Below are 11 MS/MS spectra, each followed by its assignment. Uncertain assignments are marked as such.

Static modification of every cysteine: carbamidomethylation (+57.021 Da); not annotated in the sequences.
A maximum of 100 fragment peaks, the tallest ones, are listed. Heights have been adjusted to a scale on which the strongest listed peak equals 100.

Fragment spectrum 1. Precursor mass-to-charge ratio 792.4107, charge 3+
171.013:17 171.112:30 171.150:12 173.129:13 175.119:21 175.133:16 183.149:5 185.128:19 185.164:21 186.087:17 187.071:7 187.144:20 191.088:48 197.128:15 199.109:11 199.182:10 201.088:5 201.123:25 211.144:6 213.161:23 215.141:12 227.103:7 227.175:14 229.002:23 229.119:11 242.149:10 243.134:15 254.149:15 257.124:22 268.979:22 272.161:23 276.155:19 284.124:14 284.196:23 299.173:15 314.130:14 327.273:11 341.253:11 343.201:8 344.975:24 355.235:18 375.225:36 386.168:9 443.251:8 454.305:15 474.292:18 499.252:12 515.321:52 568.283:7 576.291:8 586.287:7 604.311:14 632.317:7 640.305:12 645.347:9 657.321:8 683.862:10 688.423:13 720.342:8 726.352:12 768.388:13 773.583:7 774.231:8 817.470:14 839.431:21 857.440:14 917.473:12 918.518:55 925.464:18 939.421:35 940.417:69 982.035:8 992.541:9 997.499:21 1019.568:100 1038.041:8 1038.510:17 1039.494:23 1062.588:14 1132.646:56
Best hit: unassigned

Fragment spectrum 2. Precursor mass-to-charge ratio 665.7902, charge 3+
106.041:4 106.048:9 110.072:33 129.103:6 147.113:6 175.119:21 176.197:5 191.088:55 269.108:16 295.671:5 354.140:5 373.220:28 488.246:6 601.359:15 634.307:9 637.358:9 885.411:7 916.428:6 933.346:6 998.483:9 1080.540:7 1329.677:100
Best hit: not identified

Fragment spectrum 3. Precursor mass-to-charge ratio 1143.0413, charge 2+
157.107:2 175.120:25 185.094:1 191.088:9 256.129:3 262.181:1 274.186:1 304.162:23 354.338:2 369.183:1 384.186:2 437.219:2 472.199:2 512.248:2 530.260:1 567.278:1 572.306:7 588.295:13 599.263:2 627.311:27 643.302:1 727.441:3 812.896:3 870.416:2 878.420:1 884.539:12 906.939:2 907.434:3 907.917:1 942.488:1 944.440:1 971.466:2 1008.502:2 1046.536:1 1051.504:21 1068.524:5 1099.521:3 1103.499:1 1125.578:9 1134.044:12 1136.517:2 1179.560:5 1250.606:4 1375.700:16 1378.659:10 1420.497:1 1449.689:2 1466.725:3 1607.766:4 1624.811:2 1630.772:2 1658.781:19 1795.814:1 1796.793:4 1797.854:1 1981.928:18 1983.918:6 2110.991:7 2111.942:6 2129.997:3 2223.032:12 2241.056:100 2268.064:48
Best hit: TTAAGAGMGTAGAAGAPGMRPPEER
Confidence: 0.90
Chemical formula: C92H153N31O33S2; Calculated mass: 2284.0688 Da; Share of listed intensity explained: 43%; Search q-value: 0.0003
Peak labels: y1 = 175.120, y2 = 304.162, y5 = 627.311, y8 = 971.466, y9 = 1068.524, y15 = 1466.725, y17 = 1624.811, y17^2 = 812.896, y19^2 = 906.939, b7 = 530.260, b20 = 1658.781, b21^2 = 878.420, b23 = 1981.928, b24 = 2110.991, y1-H2O = 157.107, y9-NH3 = 1051.504, y11-NH3 = 1179.560, y12-NH3 = 1250.606, y14-NH3 = 1378.659, y15-NH3 = 1449.689, y17-NH3 = 1607.766, y19-NH3 = 1795.814, b2-H2O = 185.094, b3-H2O = 256.129, b5-H2O = 384.186, b7-H2O = 512.248, p-H2O^2 = 1134.044, y19^2 13C = 907.434

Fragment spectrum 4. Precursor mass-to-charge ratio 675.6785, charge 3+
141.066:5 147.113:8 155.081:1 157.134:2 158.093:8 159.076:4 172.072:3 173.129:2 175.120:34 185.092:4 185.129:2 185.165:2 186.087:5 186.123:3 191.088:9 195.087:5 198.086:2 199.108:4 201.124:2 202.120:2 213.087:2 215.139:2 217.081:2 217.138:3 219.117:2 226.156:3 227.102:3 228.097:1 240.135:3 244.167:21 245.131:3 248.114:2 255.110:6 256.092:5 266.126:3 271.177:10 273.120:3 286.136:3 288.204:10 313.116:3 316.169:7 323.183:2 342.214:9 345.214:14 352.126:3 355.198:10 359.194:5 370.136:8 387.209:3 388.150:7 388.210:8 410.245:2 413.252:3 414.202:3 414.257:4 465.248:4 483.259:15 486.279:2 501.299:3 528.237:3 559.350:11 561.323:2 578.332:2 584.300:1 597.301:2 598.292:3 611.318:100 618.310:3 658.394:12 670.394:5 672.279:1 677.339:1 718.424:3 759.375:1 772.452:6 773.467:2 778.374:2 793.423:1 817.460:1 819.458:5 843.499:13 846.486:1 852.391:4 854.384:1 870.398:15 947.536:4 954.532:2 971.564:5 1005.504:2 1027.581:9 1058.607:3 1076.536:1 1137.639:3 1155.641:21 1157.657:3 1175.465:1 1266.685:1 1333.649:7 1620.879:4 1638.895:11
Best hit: GGGTDPEKQPSQANVTITPK
Confidence: 0.99
Chemical formula: C85H141N25O32; Calculated mass: 2024.0174 Da; Share of listed intensity explained: 34%; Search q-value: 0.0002
Peak labels: y1 = 147.113, y2 = 244.167, y3 = 345.214, y5 = 559.350, y7 = 772.452, y8 = 843.499, y9 = 971.564, y9^2 = 486.279, y11 = 1155.641, y11^2 = 578.332, y15^2 = 819.458, b3 = 172.072, b4 = 273.120, b5 = 388.150, b9 = 870.398, y2-H2O = 226.156, y8-H2O^2 = 413.252, y9-NH3 = 954.532, y11-H2O = 1137.639, y12-NH3 = 1266.685, y15-NH3 = 1620.879, b4-H2O = 255.110, b5-H2O = 370.136, b9-H2O = 852.391, int(PEK) = 355.198, int(PEKQ) = 483.259, int(PSQANV) = 597.301

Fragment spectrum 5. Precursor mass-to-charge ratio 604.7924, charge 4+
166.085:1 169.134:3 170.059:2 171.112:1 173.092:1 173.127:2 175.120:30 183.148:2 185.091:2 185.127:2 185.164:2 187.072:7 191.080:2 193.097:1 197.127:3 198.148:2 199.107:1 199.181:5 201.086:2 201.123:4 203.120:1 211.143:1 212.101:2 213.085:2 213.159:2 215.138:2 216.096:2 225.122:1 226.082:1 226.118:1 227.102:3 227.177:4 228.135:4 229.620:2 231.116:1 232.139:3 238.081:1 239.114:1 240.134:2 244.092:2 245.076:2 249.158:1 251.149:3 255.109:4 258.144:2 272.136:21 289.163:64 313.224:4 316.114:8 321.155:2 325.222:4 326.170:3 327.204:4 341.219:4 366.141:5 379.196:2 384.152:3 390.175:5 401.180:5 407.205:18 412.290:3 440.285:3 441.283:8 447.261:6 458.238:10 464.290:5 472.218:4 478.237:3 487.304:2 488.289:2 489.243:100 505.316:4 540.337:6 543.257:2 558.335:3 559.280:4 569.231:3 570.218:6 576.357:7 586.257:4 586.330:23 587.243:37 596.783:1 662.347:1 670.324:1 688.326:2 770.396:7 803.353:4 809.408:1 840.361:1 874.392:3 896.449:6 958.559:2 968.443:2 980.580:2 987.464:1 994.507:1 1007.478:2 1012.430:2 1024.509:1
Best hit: GVTEAEVADAAQLSSLADETPEGR
Confidence: 0.90
Chemical formula: C99H162N28O42; Calculated mass: 2415.1401 Da; Share of listed intensity explained: 12%; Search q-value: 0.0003
Peak labels: y1 = 175.120, y2 = 232.139, y4 = 458.238, y4^2 = 229.620, y5 = 559.280, y6 = 688.326, y7 = 803.353, y8 = 874.392, y9 = 987.464, b3 = 258.144, y6-H2O = 670.324, b3-H2O = 240.134

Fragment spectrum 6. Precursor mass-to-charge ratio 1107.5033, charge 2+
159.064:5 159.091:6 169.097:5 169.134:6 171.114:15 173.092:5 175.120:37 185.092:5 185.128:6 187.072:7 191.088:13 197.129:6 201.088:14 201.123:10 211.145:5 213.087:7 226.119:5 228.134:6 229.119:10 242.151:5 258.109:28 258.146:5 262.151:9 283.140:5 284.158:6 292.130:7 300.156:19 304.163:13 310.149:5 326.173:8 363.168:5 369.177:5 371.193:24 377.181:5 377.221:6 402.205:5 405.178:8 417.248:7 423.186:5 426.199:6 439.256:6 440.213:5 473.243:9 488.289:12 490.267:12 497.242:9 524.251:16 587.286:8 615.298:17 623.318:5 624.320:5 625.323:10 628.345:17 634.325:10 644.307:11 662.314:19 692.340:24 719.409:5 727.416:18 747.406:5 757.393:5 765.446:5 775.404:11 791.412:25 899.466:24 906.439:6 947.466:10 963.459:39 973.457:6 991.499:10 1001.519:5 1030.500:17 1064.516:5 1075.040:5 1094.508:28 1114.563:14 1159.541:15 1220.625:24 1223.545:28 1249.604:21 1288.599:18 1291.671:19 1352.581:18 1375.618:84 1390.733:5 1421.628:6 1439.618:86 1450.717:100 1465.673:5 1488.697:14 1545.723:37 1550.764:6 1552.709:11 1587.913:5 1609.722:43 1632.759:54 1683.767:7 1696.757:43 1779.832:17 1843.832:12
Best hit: IGEAFSGISEEMGDVGM(+15.99)AIER
Confidence: 0.99
Chemical formula: C92H148N24O35S2; Calculated mass: 2212.9980 Da; Share of listed intensity explained: 62%; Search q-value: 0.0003
Peak labels: y1 = 175.120, y2 = 304.163, y3 = 417.248, y4 = 488.289, y6 = 692.340, y7 = 791.412, y8 = 906.439, y9 = 963.459, y10 = 1094.508, y11 = 1223.545, y12 = 1352.581, y13 = 1439.618, y14 = 1552.709, y15 = 1609.722, y16 = 1696.757, y17 = 1843.832, b2 = 171.114, b3 = 300.156, b4 = 371.193, b7 = 662.314, b8 = 775.404, y6-CH4SO = 628.345, y7-CH4SO = 727.416, y9-CH4SO = 899.466, y10-CH4SO = 1030.500, y11-CH4SO = 1159.541, y13-CH4SO = 1375.618, y14-CH4SO = 1488.697, y15-CH4SO = 1545.723, y16-CH4SO = 1632.759, y17-CH4SO = 1779.832, b6-H2O = 587.286, b7-H2O = 644.307, b8-H2O = 757.393, b10-H2O = 973.457, a7 = 634.325, a8 = 747.406, int(GEA) = 258.109, int(SGI) = 258.146, int(FSG) = 292.130, int(AFSG) = 363.168, int(GEAF) = 405.178

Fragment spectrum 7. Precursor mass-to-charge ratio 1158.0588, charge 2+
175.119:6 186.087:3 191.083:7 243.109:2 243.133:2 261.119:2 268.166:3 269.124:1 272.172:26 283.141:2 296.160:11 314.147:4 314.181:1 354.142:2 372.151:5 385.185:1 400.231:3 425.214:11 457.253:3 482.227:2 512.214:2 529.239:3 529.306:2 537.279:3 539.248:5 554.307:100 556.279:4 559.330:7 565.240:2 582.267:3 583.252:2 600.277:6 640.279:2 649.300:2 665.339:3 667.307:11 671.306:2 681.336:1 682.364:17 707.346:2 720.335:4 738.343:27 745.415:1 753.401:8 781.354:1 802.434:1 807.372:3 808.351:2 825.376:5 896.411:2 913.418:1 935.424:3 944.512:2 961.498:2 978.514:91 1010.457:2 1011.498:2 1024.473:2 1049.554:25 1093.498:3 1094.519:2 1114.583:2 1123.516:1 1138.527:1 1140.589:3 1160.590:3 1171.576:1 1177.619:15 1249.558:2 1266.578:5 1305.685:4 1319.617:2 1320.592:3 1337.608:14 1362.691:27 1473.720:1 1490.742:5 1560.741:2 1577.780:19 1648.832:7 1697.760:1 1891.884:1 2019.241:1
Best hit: (-17.03)-QAIEGGQASQGQQAPQAQPGQPR
Confidence: 0.99
Chemical formula: C95H151N33O35; Calculated mass: 2314.1050 Da; Share of listed intensity explained: 87%; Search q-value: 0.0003
Peak labels: y1 = 175.119, y2 = 272.172, y3 = 400.231, y4 = 457.253, y5 = 554.307, y6 = 682.364, y7 = 753.401, y9 = 978.514, y10 = 1049.554, y11 = 1177.619, y12 = 1305.685, y13 = 1362.691, y14 = 1490.742, y15 = 1577.780, y16 = 1648.832, b3 = 296.160, b5 = 482.227, b6 = 539.248, b7 = 667.307, b8 = 738.343, b9 = 825.376, b11 = 1010.457, b12 = 1138.527, b13 = 1266.578, b14 = 1337.608, y5-NH3 = 537.279, y6-NH3 = 665.339, y9-NH3 = 961.498, y11-NH3 = 1160.590, y14-NH3 = 1473.720, y15-NH3 = 1560.741, b7-H2O = 649.300, b8-H2O = 720.335, b9-H2O = 807.372, b9-NH3 = 808.351, b10-H2O = 935.424, b13-NH3 = 1249.558, b14-H2O = 1319.617, b14-NH3 = 1320.592, a3 = 268.166, int(GQ) = 186.087, int(GGQ) = 243.109, int(IE) = 243.133, int(QPG) = 283.141, int(QGQ) = 314.147, int(EGGQ) = 372.151, int(GQQA) = 385.185, int(QQAP) = 425.214

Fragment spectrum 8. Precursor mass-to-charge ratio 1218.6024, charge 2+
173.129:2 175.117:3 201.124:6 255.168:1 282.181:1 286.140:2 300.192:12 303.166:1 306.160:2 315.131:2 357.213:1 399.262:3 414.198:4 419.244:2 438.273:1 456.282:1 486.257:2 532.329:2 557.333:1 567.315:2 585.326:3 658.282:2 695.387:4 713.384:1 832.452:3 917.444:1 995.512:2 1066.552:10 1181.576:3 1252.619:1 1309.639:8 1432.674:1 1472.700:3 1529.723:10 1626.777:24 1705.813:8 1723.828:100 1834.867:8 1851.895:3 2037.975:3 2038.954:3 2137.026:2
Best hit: SLVVGEQPPGYGADAYHYILMR
Confidence: 0.99
Chemical formula: C111H166N28O32S; Calculated mass: 2435.1944 Da; Share of listed intensity explained: 94%; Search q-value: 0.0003
Peak labels: y1 = 175.117, y2 = 306.160, y3 = 419.244, y4 = 532.329, y5 = 695.387, y6 = 832.452, y7 = 995.512, y8 = 1066.552, y9 = 1181.576, y10 = 1252.619, y11 = 1309.639, y12 = 1472.700, y13 = 1529.723, y14 = 1626.777, y15 = 1723.828, y16 = 1851.895, y19 = 2137.026, b2 = 201.124, b3 = 300.192, b4 = 399.262, b5 = 456.282, b6 = 585.326, b7 = 713.384, y15-H2O = 1705.813, y16-NH3 = 1834.867, y16-H2O^2 = 917.444, b3-H2O = 282.181, b5-H2O = 438.273, b6-H2O = 567.315, a2 = 173.129, a6 = 557.333, int(VGE) = 286.140, int(GEQ) = 315.131, int(VGEQ) = 414.198

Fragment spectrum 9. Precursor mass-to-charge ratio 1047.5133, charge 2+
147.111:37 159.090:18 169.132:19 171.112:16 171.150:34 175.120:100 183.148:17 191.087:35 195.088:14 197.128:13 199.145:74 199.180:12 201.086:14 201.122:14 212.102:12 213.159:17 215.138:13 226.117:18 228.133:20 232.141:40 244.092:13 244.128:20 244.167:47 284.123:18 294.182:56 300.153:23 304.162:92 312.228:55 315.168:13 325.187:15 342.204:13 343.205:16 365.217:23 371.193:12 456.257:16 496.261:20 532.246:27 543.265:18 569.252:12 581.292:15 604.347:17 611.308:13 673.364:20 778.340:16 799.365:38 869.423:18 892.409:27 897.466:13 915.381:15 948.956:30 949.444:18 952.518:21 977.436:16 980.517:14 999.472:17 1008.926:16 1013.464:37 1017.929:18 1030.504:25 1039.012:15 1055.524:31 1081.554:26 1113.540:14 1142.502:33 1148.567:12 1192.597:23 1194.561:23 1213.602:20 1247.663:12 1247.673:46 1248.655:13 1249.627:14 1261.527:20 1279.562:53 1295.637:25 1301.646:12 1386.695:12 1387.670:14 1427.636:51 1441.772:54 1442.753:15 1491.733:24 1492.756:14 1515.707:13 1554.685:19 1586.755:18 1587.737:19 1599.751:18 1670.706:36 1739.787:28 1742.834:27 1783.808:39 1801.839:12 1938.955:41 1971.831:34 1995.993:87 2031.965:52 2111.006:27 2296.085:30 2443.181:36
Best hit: VVLLDGAFHEVDSSEMAFK
Confidence: 0.99
Chemical formula: C94H144N22O30S; Calculated mass: 2093.0139 Da; Share of listed intensity explained: 22%; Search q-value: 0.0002
Peak labels: y1 = 147.111, y2 = 294.182, y3 = 365.217, y4 = 496.261, y7 = 799.365, y9 = 1013.464, y10 = 1142.502, y11 = 1279.562, y14 = 1554.685, b2 = 199.145, b3 = 312.228, b9 = 952.518, b10 = 1081.554, a2 = 171.150, p-NH3^2 = 1039.012, int(DGA) = 244.092, int(LLD) = 342.204

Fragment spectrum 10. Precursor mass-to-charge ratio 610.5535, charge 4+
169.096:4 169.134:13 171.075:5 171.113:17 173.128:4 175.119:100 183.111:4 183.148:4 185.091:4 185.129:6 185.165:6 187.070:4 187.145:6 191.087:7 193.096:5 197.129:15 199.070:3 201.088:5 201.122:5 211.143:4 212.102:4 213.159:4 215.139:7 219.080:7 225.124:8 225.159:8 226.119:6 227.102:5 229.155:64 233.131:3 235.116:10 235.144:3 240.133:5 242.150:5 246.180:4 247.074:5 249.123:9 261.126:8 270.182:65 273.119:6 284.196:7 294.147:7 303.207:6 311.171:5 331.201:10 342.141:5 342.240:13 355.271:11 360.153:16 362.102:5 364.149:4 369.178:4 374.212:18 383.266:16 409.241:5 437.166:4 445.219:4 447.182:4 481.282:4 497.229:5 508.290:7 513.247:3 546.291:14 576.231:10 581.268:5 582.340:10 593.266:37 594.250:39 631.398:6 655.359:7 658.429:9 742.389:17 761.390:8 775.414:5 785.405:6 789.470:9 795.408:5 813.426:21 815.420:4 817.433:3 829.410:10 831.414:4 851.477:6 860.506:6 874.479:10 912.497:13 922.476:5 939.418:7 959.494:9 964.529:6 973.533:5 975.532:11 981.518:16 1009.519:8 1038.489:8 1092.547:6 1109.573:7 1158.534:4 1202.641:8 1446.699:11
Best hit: IAESGGPELADKLEAEGYEAYVK
Confidence: 0.60
Alternatives: none of these, probability 0.40
Peak labels: y2 = 246.180, y3 = 409.241, y7 = 829.410, y10 = 1158.534, b2 = 185.129, y2-NH3 = 229.155, b6-H2O = 497.229

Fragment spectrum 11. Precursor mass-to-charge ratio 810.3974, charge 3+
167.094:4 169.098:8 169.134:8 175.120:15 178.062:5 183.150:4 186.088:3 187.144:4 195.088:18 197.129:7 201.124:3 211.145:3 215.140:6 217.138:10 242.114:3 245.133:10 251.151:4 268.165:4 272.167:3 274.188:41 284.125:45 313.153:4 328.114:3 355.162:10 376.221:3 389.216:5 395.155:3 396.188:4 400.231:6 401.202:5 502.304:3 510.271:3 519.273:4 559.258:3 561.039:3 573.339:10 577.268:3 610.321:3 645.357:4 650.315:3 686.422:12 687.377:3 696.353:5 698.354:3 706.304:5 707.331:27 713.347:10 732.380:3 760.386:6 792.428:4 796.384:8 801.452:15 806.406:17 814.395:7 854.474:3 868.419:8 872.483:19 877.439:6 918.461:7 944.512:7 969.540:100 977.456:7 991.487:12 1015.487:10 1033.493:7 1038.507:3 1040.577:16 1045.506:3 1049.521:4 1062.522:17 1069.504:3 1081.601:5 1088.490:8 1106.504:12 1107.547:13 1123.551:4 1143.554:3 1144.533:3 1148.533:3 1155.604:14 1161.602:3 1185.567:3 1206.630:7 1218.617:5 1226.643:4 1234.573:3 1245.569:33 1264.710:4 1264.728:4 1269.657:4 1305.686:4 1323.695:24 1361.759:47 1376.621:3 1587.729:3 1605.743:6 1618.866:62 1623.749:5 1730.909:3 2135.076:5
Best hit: LTADPSGATYEPADAPADLALDVR
Confidence: 0.99
Chemical formula: C105H165N27O39; Calculated mass: 2428.1758 Da; Share of listed intensity explained: 46%; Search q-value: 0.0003
Peak labels: y1 = 175.120, y2 = 274.188, y3 = 389.216, y4 = 502.304, y5 = 573.339, y6 = 686.422, y7 = 801.452, y8 = 872.483, y9 = 969.540, y10 = 1040.577, y11 = 1155.604, y12 = 1226.643, y13 = 1323.695, b2 = 215.140, b4 = 401.202, b8 = 713.347, b9 = 814.395, b10 = 977.456, b11 = 1106.504, y8-H2O = 854.474, y13-H2O = 1305.686, b2-H2O = 197.129, b3-H2O = 268.165, b9-H2O = 796.384, b11-H2O = 1088.490, a2 = 187.144, int(PSG) = 242.114, int(ADP) = 284.125, int(PSGA) = 313.153, int(PADA) = 355.162, int(PSGATY) = 577.268

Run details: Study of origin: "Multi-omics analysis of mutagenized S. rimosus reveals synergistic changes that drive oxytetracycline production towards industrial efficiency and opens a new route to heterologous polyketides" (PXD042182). The origin of the sample is Streptomyces rimosus subsp. rimosus. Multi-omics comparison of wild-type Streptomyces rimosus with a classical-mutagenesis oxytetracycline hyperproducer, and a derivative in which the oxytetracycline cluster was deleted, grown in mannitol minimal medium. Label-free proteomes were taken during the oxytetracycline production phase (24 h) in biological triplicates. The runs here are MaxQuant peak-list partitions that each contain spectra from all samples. Protease for the digest: trypsin. Which instrument? Q Exactive HF. Note that fragments of known charge are reported as if singly charged.